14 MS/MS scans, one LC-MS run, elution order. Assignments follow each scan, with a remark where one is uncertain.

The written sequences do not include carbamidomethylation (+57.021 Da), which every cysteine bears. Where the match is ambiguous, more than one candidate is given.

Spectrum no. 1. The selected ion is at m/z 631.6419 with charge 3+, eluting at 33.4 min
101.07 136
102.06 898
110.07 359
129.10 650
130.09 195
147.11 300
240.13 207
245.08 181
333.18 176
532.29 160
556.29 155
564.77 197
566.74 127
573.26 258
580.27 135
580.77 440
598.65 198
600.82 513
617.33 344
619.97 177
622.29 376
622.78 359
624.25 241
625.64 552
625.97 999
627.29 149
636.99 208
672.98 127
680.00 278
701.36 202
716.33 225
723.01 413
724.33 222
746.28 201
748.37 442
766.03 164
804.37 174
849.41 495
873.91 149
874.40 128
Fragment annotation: y1 +K at 147.11 | y3 +GE at 333.18 | y6 +GNI at 617.33 | y7 +M at 748.37 | y8 +T at 849.41 | b5 at 573.26 | b6 +K at 701.36 | b13++ at 724.33 | b16++ +IGE at 873.91 | y1-H2O at 129.10 | y1-NH3 at 130.09 | b10-NH3++ at 564.77 | p-H2O+++ at 625.64 | p-NH3+++ at 625.97 | imm. Q at 101.07 | imm. E at 102.06
Proposed sequence: GRTEEKTNQTMGNIGEK, probability 99%

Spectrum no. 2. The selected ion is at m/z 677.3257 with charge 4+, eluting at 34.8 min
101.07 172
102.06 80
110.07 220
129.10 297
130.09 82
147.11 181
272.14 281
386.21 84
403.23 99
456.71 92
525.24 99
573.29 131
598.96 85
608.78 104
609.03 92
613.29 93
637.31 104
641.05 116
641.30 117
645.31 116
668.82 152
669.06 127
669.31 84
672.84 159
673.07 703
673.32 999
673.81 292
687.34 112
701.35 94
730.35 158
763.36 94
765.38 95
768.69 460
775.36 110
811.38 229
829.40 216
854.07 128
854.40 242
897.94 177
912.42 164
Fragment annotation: y1 +K at 147.11 | y3 +QQ at 403.23 | y6 +QED at 775.36 | y7 +H at 912.42 | y7++ at 456.71 | y8++ +H at 525.24 | b2 +RD at 272.14 | b10++ at 573.29 | b11++ +Q at 637.31 | b12++ +Q at 701.35 | b13++ +Q at 765.38 | b14++ +Q at 829.40 | b15++ +H at 897.94 | b15+++ at 598.96 | b17+++ +HQ at 687.34 | b18+++ +E at 730.35 | b19+++ +D at 768.69 | b20+++ +Q at 811.38 | b21+++ +Q at 854.07 | y1-H2O at 129.10 | y1-NH3 at 130.09 | y3-NH3 at 386.21 | p-NH3++++ at 673.07 | imm. Q at 101.07 | imm. E at 102.06 | imm. H at 110.07 | p-NH3++++ 13C at 673.32 | b21+++ 13C at 854.40
Proposed sequence: RDRDFGVVAEQQQQHHQEDQQK, probability 99%

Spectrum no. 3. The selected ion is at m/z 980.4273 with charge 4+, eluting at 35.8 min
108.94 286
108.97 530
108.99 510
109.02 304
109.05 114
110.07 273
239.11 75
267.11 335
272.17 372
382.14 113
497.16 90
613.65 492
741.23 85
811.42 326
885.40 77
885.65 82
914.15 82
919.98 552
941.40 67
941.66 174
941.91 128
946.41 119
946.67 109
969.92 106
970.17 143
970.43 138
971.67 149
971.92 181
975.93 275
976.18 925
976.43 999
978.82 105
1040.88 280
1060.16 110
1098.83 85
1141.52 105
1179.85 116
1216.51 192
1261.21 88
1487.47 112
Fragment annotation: y2 +PR at 272.17 | y15++ at 919.98 | y15+++ at 613.65 | y20+++ at 811.42 | y26+++ at 1060.16 | y28+++ +ED at 1141.52 | y29+++ +D at 1179.85 | y31+++ +ED at 1261.21 | b2 +HE at 267.11 | b3 +D at 382.14 | b4 +D at 497.16 | b6 +ED at 741.23 | b12 at 1487.47 | b17++ at 1040.88 | b30+++ at 1216.51 | a2 at 239.11 | p-H2O++++ at 975.93 | p-NH3++++ at 976.18 | imm. H at 110.07 | p-NH3++++ 13C at 976.43
Proposed sequence: HEDDEDEDEEEDQPRPDHPPQRPSRPEQQEPR, probability 90%

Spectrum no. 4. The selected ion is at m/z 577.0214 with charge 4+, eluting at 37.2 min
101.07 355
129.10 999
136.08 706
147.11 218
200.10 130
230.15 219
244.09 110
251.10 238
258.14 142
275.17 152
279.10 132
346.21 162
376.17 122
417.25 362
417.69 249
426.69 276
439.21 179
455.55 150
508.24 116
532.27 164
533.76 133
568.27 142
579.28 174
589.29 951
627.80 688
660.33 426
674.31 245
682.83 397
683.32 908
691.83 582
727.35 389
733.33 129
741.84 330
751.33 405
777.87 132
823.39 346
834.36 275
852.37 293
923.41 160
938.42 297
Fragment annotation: y1 +K at 147.11 | y2 +Q at 275.17 | y3 +A at 346.21 | y4 +A at 417.25 | y5 +D at 532.27 | y6 +G at 589.29 | y7 +A at 660.33 | y9 +DY at 938.42 | y10++ +K at 533.76 | y12++ +TS at 627.80 | y13++ +Q at 691.83 | y14++ +A at 727.35 | y15++ +T at 777.87 | b2 +TK at 230.15 | b4 +DY at 508.24 | b5 +A at 579.28 | b7 +GD at 751.33 | b7++ at 376.17 | b8 +T at 852.37 | b8++ at 426.69 | b9 +A at 923.41 | b14++ at 741.84 | y1-H2O at 129.10 | y2-NH3 at 258.14 | y13-H2O++ at 682.83 | y13-NH3++ at 683.32 | b8-H2O at 834.36 | b8-H2O++ at 417.69 | int AQ at 200.10 | int AGD at 244.09 | int DY-CO at 251.10 | int DY at 279.10 | imm. Q at 101.07 | imm. Y at 136.08
Proposed sequence: TKDYAGDTAQTSKDYAGDAAQK, probability 99%

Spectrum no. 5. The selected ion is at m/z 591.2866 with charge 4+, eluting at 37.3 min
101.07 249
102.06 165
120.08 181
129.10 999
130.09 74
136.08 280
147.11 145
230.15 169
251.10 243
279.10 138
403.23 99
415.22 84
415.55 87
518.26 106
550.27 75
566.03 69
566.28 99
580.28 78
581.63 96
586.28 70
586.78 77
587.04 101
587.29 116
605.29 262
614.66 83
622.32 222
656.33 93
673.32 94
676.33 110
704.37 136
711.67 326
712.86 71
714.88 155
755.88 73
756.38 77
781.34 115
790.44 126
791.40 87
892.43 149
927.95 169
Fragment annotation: y1 +K at 147.11 | y4 +GAQ at 403.23 | y5 +D at 518.26 | y6 +S at 605.29 | y7 +A at 676.33 | y12++ at 656.33 | y14++ +AQ at 755.88 | y15++ +A at 791.40 | y16+++ +D at 566.28 | y17++ +S at 892.43 | y18++ +A at 927.95 | y19+++ +Y at 673.32 | y20+++ +D at 711.67 | y21++++ +K at 566.03 | b2 +TK at 230.15 | b7 at 781.34 | y1-H2O at 129.10 | y1-NH3 at 130.09 | y6-H2O at 587.29 | p-H2O++++ at 586.78 | p-NH3++++ at 587.04 | int DY-CO at 251.10 | int DY at 279.10 | imm. Q at 101.07 | imm. Y at 136.08 | y14++ 13C at 756.38
Proposed sequence: TKDYASDAAQKTKDYASDGAQK, probability 99%

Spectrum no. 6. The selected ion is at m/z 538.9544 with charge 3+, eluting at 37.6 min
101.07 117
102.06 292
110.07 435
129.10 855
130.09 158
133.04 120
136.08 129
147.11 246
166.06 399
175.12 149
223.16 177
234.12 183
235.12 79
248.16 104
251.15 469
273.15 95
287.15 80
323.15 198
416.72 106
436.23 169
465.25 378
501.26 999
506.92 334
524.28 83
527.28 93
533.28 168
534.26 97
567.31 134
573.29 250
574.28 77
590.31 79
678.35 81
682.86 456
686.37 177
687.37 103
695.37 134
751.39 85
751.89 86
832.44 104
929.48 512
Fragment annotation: y1 +K at 147.11 | y2 +T at 248.16 | y5 +FTA at 567.31 | y6 +Q at 695.37 | y7 +H at 832.44 | y7++ at 416.72 | y8 +P at 929.48 | y8++ at 465.25 | y10++ +HL at 590.31 | y12++ +GQ at 682.86 | y13++ +H at 751.39 | y13+++ at 501.26 | b2 +IH at 251.15 | b4 +GQ at 436.23 | b5 +H at 573.29 | b5++ at 287.15 | b6 +L at 686.37 | y1-H2O at 129.10 | y1-NH3 at 130.09 | y6-NH3 at 678.35 | a2 at 223.16 | p-NH3+++ at 533.28 | int PH at 235.12 | int HGQ at 323.15 | imm. Q at 101.07 | imm. H at 110.07 | y13++ 13C at 751.89
Proposed sequence: IHGQHLPHQFTATK, probability 99%

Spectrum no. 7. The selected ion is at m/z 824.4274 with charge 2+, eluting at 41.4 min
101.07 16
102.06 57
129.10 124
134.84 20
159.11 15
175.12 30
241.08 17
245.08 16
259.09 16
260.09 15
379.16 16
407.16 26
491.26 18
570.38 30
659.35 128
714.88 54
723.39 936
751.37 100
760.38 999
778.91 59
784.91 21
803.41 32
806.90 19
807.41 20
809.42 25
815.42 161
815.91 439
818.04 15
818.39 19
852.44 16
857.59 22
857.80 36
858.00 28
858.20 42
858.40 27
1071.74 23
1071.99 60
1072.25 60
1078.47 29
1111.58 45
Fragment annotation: y5 at 570.38 | y13++ at 723.39 | b3 +SDG at 260.09 | b4 +F at 407.16 | b10 at 1078.47 | b14++ at 751.37 | y1-H2O at 129.10 | y10-NH3 at 1111.58 | y13-NH3++ at 714.88 | a4 at 379.16 | p-H2O++ at 815.42 | p-NH3++ at 815.91 | imm. Q at 101.07
Proposed sequence: SDGFIGGQCRGPLRK, probability 90%

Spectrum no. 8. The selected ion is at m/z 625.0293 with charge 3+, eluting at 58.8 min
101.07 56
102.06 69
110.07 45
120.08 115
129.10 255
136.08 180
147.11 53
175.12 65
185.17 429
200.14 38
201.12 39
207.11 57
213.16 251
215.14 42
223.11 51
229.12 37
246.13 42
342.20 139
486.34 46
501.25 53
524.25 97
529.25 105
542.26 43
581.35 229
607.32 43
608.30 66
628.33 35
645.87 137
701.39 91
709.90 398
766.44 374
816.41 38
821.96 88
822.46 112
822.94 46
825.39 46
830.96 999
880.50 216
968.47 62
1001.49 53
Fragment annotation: y1 +R at 175.12 | y4 +VVL at 486.34 | y10++ at 581.35 | y11++ +E at 645.87 | y12++ +Q at 709.90 | y13++ +I at 766.44 | y14++ +E at 830.96 | y15++ +V at 880.50 | b2 +IV at 213.16 | b3 +E at 342.20 | y12-NH3++ at 701.39 | y14-H2O++ at 821.96 | y14-NH3++ at 822.46 | a2 at 185.17 | int VE-CO at 201.12 | int VE at 229.12 | imm. Q at 101.07 | imm. E at 102.06 | imm. H at 110.07
Proposed sequence: IVEIQEPIGHRDVVLR, probability 99%

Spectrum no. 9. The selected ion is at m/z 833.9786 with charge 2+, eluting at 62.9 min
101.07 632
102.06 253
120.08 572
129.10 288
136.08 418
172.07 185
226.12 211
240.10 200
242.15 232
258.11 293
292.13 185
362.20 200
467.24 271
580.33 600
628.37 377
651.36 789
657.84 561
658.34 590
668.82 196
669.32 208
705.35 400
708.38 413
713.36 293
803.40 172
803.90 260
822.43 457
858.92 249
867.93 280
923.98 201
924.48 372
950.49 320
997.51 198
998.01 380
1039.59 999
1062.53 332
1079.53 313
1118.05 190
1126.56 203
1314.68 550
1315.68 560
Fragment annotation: y10 at 1039.59 | b6 at 628.37 | b7-NH3 at 708.38 | imm. Q at 101.07 | imm. E at 102.06
Proposed sequence: KSELAVPTAPQVSLAR, probability 60%
Probable co-eluting peptide: RFYLAGNQEQEFLQYQPQKQQGGTQSQK (4+), giving y3 at 362.20 | b3 at 467.24 | b4 at 580.33 | b5 at 651.36 | y7 at 705.35 | b7 at 822.43 | b8 at 950.49 | b9 at 1079.53 | y12 at 1314.68

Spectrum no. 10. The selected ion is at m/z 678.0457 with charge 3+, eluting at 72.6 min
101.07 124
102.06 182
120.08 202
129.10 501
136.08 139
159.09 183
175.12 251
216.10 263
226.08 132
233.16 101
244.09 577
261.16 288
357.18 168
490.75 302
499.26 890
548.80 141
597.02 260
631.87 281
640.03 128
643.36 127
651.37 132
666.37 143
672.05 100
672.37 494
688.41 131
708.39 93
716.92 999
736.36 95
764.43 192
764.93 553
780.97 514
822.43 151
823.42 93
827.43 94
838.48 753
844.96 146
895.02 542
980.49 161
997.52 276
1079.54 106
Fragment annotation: y1 +R at 175.12 | y11++ at 631.87 | y12++ +I at 688.41 | y13++ +G at 716.92 | y14++ +K at 780.97 | y15++ +D at 838.48 | y16++ +L at 895.02 | y16+++ at 597.02 | y17+++ +E at 640.03 | b2 +NE at 244.09 | b3 +L at 357.18 | b8 at 827.43 | b2-H2O at 226.08 | a2 at 216.10 | p-NH3+++ at 672.37 | imm. E at 102.06 | imm. Y at 136.08
Proposed sequence: NELDKGIGTIISSPYRIR, probability 90%

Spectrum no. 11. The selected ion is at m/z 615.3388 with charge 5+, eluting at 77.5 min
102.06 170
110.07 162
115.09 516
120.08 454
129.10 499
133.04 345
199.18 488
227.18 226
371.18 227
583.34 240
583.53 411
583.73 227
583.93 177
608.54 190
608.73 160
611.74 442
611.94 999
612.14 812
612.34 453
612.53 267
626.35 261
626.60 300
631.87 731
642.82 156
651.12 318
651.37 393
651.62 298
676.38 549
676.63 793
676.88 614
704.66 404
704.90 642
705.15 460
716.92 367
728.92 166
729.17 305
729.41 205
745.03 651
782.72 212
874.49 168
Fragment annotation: y11++ at 631.87 | y13++ +GI at 716.92 | b3 +CPL at 371.18 | b11++ at 642.82 | a1 at 133.04 | p-H2O^5 at 611.74 | p-NH3^5 at 611.94 | imm. E at 102.06 | p-NH3^5 13C at 612.14 | p-NH3^5 13C2 at 612.34 | p-NH3^5 13C3 at 612.53
Proposed sequence: CPLTVVQSRNELDKGIGTIISSPYRIR, probability 60%

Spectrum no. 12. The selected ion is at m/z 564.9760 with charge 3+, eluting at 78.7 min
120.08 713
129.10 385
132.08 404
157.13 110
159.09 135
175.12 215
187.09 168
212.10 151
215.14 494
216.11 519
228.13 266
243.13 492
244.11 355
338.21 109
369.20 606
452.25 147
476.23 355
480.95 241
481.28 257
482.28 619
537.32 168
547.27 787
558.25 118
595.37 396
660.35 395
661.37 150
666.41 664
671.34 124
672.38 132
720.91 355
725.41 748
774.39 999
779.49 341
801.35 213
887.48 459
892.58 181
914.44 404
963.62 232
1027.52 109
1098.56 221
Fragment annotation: y1 +R at 175.12 | y3 +GH at 369.20 | y4 +L at 482.28 | y5 +I at 595.37 | y6 +A at 666.41 | y7 +I at 779.49 | y8 +I at 892.58 | y9 +A at 963.62 | y14++ at 725.41 | b2 +GW at 244.11 | b8 at 801.35 | b9 +I at 914.44 | b10 +I at 1027.52 | b11 +A at 1098.56 | a2 at 216.11 | imm. W at 159.09
Proposed sequence: GWGADDKAIIAILGHR, probability 99%

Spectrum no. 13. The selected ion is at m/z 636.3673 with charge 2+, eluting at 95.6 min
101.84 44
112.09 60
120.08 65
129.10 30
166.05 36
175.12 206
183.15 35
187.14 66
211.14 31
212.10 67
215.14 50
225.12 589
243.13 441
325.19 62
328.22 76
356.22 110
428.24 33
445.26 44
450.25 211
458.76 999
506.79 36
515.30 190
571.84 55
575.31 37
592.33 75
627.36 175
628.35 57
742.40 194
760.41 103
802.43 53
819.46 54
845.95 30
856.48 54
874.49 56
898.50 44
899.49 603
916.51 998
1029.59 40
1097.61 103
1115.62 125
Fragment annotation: y1 +R at 175.12 | y4 +GGR at 445.26 | y5 +F at 592.33 | y7 +NL at 819.46 | y8 +P at 916.51 | y8++ at 458.76 | y9 +I at 1029.59 | y9++ at 515.30 | y10++ +I at 571.84 | b2 +[Acetyl]-SI at 243.13 | b3 +I at 356.22 | b10 at 1097.61 | y4-NH3 at 428.24 | y5-NH3 at 575.31 | y7-NH3 at 802.43 | y8-NH3 at 899.49 | y8-NH3++ at 450.25 | y9-NH3++ at 506.79 | b2-H2O at 225.12 | a2 at 215.14 | a3 at 328.22 | p-H2O++ at 627.36 | int IP-CO at 183.15 | int IP at 211.14 | int PN at 212.10 | int IPN at 325.19 | imm. R-NH3 at 112.09 | imm. F at 120.08
Proposed sequence: [Acetyl]-SIIPNLFGGRR, probability 75%; [Acetyl]-SLIPNIFGGRR, probability 20%
Leucine and isoleucine cannot be told apart here.

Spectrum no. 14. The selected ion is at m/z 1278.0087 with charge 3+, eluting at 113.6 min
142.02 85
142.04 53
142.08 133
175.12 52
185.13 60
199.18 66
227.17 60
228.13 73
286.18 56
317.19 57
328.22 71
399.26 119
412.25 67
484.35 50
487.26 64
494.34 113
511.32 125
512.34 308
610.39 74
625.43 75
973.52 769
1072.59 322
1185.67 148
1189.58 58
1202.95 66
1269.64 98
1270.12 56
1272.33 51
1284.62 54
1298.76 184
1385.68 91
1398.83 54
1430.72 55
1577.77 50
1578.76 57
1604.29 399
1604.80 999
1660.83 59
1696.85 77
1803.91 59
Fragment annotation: y1 +R at 175.12 | y11 at 1284.62 | y28++ at 1604.29 | y29++ +I at 1660.83 | b2 +LI at 227.17 | b3 +T at 328.22 | b5 +LA at 512.34 | b6 +I at 625.43 | b5-H2O at 494.34 | a2 at 199.18 | a5 at 484.35 | p-NH3+++ at 1272.33 | int TLA at 286.18 | int ITLA at 399.26 | y28++ 13C at 1604.80
Proposed sequence: LITLAIPVNKPGRFESFFLSSTEAQQSYLQGFSR, probability 60%

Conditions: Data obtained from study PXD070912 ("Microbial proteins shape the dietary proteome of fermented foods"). Experimental condition: material: tempeh; extract: SDS lysate, S-Trap tryptic peptides. Proteins were cut into peptides with trypsin. Instrument used: Orbitrap Exploris 480. Fragmentation used: HCD.